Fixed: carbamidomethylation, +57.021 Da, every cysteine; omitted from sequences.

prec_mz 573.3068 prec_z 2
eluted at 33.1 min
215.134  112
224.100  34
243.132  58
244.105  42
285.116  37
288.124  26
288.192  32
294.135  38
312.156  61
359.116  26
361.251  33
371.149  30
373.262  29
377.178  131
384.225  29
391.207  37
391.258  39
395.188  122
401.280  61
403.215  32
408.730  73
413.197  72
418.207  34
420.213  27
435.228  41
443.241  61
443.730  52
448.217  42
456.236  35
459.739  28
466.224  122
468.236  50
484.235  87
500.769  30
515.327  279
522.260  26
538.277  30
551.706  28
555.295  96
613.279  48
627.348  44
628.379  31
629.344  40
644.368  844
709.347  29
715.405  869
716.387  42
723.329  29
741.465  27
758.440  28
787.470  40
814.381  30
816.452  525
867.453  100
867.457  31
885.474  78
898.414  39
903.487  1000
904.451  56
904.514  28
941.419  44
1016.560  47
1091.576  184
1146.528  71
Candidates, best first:
1. ELSTAENILR	0.99
Mods: none; Elemental formula: C48H84N14O18; Calculated mass: 1144.6088 Da; Precursor error: -8.5 ppm; Backbone bonds with an ion: 6 of 9; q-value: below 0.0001; Precursor neutral mass: 1144.599 Da
Annotation:
215.134  112 unknown
224.100  34 unknown
243.132  58 b2
244.105  42 unknown
285.116  37 unknown
288.124  26 unknown
288.192  32 unknown
294.135  38 unknown
312.156  61 b3-H2O
359.116  26 unknown
361.251  33 unknown
371.149  30 unknown
373.262  29 unknown
377.178  131 unknown
384.225  29 unknown
391.207  37 unknown
391.258  39 unknown
395.188  122 unknown
401.280  61 unknown
403.215  32 unknown
408.730  73 y7++
413.197  72 b4-H2O
418.207  34 unknown
420.213  27 unknown
435.228  41 unknown
443.241  61 y8-H2O++
443.730  52 y8-NH3++
448.217  42 unknown
456.236  35 unknown
459.739  28 unknown
466.224  122 unknown
468.236  50 unknown
484.235  87 b5-H2O
500.769  30 unknown
515.327  279 y4
522.260  26 unknown
538.277  30 unknown
551.706  28 unknown
555.295  96 unknown
613.279  48 b6-H2O
627.348  44 y5-NH3
628.379  31 unknown
629.344  40 unknown
644.368  844 y5
709.347  29 unknown
715.405  869 y6
716.387  42 unknown
723.329  29 unknown
741.465  27 unknown
758.440  28 unknown
787.470  40 unknown
814.381  30 unknown
816.452  525 y7
867.453  100 unknown
867.457  31 unknown
885.474  78 y8-H2O
898.414  39 unknown
903.487  1000 y8
904.451  56 unknown
904.514  28 unknown
941.419  44 unknown
1016.560  47 y9
1091.576  184 unknown
1146.528  71 unknown

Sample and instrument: Proteolysis was carried out with trypsin.